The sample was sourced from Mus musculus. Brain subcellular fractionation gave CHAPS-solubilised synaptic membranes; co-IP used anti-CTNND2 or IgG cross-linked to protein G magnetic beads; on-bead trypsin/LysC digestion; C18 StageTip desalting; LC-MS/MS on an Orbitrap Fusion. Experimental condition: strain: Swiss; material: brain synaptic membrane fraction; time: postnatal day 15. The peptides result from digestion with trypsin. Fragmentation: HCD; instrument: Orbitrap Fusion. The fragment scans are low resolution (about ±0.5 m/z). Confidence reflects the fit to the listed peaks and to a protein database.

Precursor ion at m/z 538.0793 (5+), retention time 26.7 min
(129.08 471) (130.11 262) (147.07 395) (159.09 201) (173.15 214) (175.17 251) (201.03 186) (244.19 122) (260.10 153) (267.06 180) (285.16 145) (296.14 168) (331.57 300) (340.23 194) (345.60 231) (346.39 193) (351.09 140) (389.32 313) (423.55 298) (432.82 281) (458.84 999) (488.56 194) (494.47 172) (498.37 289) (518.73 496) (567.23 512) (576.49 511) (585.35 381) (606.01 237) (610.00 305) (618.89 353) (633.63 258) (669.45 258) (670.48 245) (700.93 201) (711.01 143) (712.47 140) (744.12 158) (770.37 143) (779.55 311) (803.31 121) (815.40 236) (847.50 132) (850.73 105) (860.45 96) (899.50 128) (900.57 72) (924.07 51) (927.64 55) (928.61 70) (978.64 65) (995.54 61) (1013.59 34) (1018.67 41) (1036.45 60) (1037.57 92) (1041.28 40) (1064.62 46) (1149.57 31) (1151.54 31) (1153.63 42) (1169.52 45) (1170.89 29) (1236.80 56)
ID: SVRPIHSSMSSPAISIHEVGHTGATK - 99%
Calculated mass: 2685.3657 Da
Explained intensity: 38%
Backbone bonds with an ion: 14 of 25
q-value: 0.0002
Protein: Phosphorylase b kinase regulatory subunit alpha, liver isoform (Phka2, Q8BWJ3)
Residues: 969-994
Taxon: Mus musculus
Neutral mass: 2685.360 Da
Residues the ladder does not order: S1-H6, V19-T25
Assignments:
y(10)^2 518.73
y(1)-18 129.08
y(1) 147.07
b(11)^2 585.35
y(12)^2 618.89
b(7)^2 389.32
b(9)^2 498.37
b(8)^2 432.82
b(13)^2 669.45
b(6)^2 345.60
a(2) 159.09
y(8) 770.37
y(14)^2 711.01
b(8)-17 or b(25)^3 847.50
y(9) 899.50
y(16)^2 803.31
y(9) iso1 900.57
b(9)-17 978.64
b(9) 995.54
y(10) 1036.45
y(12) 1236.80
b(10)-18 1064.62
b(11) 1169.52
y(10)-18 1018.67
y(11) 1149.57
b(11)-18 1151.54